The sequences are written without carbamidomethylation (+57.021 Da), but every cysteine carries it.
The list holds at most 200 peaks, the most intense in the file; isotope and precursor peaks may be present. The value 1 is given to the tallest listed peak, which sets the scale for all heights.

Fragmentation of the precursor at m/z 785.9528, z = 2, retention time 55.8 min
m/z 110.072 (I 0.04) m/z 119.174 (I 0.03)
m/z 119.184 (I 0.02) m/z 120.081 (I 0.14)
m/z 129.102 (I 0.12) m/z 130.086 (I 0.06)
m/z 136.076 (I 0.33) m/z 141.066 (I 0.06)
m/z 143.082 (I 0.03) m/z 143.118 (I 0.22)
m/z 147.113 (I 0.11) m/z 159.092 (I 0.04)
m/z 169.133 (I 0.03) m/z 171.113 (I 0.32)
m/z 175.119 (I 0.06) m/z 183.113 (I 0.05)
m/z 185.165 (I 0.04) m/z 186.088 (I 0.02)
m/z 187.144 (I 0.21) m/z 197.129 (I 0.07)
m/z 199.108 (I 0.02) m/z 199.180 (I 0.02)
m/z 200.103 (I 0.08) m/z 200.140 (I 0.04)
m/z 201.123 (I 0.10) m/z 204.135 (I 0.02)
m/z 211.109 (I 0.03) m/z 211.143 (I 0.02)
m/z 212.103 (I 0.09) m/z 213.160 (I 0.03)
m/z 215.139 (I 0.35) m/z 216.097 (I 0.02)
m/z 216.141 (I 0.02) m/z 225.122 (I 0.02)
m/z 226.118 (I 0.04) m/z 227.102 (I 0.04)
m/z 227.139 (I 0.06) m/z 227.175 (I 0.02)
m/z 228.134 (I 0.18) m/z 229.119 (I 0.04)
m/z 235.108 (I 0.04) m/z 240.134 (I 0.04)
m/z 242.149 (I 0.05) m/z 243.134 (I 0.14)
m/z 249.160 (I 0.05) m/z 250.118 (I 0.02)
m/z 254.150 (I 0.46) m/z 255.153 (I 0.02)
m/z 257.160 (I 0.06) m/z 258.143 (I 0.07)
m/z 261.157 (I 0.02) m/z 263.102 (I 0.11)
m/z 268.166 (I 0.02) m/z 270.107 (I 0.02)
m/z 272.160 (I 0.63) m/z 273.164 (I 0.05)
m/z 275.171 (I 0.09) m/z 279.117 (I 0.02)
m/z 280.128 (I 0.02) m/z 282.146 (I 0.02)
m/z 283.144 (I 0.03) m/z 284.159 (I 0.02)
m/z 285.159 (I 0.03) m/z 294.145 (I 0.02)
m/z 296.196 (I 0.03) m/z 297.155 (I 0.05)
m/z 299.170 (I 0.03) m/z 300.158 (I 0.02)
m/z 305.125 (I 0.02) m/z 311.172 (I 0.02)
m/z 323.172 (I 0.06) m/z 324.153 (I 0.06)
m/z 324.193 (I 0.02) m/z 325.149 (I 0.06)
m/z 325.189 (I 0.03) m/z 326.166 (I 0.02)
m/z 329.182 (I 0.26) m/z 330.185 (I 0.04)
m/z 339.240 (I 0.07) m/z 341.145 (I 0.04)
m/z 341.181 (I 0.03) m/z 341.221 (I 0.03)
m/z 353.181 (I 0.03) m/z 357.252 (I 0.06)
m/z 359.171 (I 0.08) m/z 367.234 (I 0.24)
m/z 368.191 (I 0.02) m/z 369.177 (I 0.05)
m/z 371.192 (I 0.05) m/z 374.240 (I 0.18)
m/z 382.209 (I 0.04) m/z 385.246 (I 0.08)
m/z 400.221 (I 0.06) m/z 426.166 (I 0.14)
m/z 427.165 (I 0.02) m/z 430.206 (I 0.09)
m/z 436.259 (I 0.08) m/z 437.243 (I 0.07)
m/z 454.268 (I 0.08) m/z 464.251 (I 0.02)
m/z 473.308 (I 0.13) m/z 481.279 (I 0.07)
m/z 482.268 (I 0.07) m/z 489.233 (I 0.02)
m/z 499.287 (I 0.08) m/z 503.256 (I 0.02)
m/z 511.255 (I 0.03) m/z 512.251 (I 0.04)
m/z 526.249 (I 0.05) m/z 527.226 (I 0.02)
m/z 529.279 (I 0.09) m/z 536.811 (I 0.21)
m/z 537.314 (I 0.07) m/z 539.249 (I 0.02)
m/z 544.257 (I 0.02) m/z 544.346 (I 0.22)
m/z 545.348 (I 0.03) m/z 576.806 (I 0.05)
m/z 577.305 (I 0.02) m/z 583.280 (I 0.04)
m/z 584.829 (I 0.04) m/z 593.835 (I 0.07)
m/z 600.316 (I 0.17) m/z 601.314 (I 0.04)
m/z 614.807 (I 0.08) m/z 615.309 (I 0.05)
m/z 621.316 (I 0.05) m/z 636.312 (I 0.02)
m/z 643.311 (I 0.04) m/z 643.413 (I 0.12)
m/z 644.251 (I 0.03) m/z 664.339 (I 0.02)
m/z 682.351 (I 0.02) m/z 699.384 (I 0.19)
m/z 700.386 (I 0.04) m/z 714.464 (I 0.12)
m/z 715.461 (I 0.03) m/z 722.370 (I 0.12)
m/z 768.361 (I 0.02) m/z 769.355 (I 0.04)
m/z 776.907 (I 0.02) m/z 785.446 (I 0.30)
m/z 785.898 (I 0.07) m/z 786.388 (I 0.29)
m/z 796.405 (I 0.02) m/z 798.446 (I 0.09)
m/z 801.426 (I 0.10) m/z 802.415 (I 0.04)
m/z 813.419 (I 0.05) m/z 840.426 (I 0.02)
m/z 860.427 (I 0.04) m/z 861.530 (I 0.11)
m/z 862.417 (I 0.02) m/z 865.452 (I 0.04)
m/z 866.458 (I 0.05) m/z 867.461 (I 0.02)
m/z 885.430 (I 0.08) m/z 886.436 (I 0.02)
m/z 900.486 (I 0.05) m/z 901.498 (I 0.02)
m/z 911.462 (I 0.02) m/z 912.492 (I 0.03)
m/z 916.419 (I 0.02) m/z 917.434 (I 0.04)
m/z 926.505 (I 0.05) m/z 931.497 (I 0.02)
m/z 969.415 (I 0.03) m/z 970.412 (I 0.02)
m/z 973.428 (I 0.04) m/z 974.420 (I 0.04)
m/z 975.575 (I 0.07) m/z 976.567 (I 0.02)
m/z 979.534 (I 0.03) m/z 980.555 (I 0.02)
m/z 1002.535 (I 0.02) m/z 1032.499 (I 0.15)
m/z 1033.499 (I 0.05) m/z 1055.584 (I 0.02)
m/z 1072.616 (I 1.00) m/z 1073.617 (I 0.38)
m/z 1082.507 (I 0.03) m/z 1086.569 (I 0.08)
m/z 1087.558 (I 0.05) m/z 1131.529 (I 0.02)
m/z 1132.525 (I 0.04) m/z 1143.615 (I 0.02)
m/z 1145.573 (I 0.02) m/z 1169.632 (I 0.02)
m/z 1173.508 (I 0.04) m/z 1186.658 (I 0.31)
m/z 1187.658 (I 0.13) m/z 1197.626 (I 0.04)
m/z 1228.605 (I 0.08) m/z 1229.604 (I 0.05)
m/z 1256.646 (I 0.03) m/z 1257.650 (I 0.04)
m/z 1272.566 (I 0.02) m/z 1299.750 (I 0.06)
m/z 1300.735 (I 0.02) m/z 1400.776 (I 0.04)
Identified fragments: imm(F) at 120.081, y1-H2O at 129.102, y1-NH3 at 130.086, a2 at 143.118, y1 at 147.113, b2 at 171.113, internal VT-H2O at 183.113, internal TL-CO at 187.144, internal TL-H2O at 197.129, internal LN-CO at 200.140, internal VT at 201.123, internal NP at 212.103, internal TL at 215.139, internal TL isotope at 216.141, internal LN at 228.134, internal AVA at 242.149, b3-H2O at 254.150, b3-H2O isotope at 255.153, y2-H2O at 257.160, y2-NH3 at 258.143, b3 at 272.160, b3 isotope at 273.164, y2 at 275.171, internal TLN-H2O at 311.172, internal LNP at 325.189, internal TLN at 329.182, internal TLN isotope at 330.185, internal AVAV at 341.221, a4 at 357.252, internal PNF at 359.171, b4-H2O at 367.234, y3 at 374.240, b4 at 385.246, internal PNFA at 430.206, y4 at 473.308, b5-H2O at 481.279, b5 at 499.287, internal PNFAV at 529.279, y10^2+ at 536.811, y10^2+ isotope at 537.314, y5 at 544.346, y5 isotope at 545.348, y11^2+ at 593.835, internal PNFAVA at 600.316, y6 at 643.413, b8-NH3 at 840.426, b9-NH3 at 911.462, y10-NH3 at 1055.584, y10 at 1072.616, y10 isotope at 1073.617, y11-NH3 at 1169.632, y11 at 1186.658, y11 isotope at 1187.658, y12 at 1299.750
Best hit: AVTLNPNFAVAVVQK [99%]
PTMs: none; Molecular formula: C72H119N19O20; Calculated monoisotopic mass: 1569.8879 Da; Precursor error: +2.0 ppm; Matched intensity: 53%; Source protein: Mitochondrial import receptor subunit TOM70 (PSYICH_LOCUS605, A0A9P0G6I2); Residues: 360-374; Order taken from the database: A1-V2, P6-A9

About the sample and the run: The sample comes from Psylliodes chrysocephalus. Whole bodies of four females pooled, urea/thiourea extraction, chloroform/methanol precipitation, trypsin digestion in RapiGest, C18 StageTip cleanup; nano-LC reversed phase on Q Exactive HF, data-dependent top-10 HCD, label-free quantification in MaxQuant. Sample details: material: whole body, adult females (pool of 4). Protein cleavage by trypsin. Fragmentation was done with HCD.